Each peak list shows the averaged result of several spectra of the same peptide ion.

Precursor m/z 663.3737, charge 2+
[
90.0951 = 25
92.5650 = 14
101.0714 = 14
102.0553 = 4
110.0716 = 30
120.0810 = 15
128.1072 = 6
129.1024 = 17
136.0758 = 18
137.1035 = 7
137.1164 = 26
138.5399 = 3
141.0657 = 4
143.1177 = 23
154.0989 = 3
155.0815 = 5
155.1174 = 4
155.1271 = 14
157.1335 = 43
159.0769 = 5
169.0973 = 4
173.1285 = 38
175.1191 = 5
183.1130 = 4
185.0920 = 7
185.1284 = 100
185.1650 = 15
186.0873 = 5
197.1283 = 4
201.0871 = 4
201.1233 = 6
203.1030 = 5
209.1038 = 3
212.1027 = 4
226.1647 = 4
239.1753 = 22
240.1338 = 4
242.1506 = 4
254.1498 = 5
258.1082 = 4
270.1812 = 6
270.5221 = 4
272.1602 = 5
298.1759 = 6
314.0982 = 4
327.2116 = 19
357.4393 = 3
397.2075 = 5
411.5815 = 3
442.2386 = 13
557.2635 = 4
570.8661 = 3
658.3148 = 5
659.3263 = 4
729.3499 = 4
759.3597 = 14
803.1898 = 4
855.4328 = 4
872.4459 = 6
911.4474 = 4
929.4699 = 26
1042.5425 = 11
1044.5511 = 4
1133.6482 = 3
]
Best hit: IAVIGLTTDDTAK(+8) (0.99)
PTMs: a heavy SILAC label on K13
Molecular formula: C51[13C]6H100N12[15N]2O21
Backbone bonds with an ion: 11 of 12
Residues whose order the peaks leave open: I1-A2
Peak assignments: y1-H2O at 137.1164, y1 at 155.1271, a2 at 157.1335, b2 at 185.1284, y2 at 226.1647, int(GLT-H2O) at 254.1498, int(VIG) at 270.1812, int(GLT) at 272.1602, y3 at 327.2116, y4 at 442.2386, y5 at 557.2635, y6 at 658.3148, y6 isotope at 659.3263, y7 at 759.3597, y8 at 872.4459, y9-H2O at 911.4474, y9 at 929.4699, y10 at 1042.5425

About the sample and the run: The biological source of the sample is Escherichia coli. Fragmentation was done with HCD.